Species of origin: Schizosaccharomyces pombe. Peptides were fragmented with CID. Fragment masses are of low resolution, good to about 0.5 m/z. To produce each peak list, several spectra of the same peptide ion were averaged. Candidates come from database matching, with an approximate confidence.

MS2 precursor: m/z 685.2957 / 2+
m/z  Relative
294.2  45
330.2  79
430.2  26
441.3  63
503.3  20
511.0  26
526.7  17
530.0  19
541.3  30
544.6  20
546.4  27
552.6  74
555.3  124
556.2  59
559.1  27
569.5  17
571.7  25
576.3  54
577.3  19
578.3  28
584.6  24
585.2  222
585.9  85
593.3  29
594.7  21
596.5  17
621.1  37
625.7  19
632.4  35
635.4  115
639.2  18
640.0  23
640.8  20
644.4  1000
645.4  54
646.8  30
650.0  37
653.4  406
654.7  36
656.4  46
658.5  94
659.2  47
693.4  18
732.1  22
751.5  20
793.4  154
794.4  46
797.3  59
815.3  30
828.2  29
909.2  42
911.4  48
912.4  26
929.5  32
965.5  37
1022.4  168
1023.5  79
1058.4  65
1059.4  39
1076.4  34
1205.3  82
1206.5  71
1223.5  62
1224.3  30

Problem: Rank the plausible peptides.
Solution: EAM[+15.9949]GGDTHNFFK - secure

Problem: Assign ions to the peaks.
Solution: 585.2 [y10 2+], 1022.4 [y9], 793.4 [y6], 555.3 [y4], 330.2 [b3-H2O], 1023.5 [y9 13C], 1058.4 [b10-H2O], 441.3 [y3], 797.3 [b8-H2O], 556.2 [y4 13C], 911.4 [b9-H2O], 794.4 [y6 13C], 294.2 [y2], 965.5 [y8], 1076.4 [b10], 815.3 [b8], 559.1 [b6-H2O]